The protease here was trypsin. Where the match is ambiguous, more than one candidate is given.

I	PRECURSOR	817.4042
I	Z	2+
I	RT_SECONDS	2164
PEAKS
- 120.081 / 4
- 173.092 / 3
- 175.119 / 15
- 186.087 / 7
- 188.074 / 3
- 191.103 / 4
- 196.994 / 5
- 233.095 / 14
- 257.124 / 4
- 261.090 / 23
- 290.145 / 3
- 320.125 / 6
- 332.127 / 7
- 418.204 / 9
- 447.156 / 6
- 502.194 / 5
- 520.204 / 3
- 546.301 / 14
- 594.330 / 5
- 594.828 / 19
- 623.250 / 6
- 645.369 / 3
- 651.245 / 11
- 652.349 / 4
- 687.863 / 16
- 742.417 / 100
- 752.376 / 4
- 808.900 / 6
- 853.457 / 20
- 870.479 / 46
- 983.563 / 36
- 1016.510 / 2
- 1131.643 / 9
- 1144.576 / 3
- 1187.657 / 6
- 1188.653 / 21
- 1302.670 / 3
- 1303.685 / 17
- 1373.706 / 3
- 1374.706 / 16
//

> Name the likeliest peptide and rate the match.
{"MEADGFIQPVKQDR": "very strong"}

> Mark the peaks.
imm. F (120.081), y(1) (175.119), a(2) (233.095), b(2) (261.090), y(2) (290.145), int. DGF (320.125), b(3) (332.127), y(3) (418.204), b(4) (447.156), y(4) (546.301), y(10)²⁺ (594.330), a(6) (623.250), y(5) (645.369), b(6) (651.245), y(6) (742.417), y(7)-NH3 (853.457), y(7) (870.479), y(8) (983.563), y(10) (1187.657), y(11) (1302.670), y(12) (1373.706)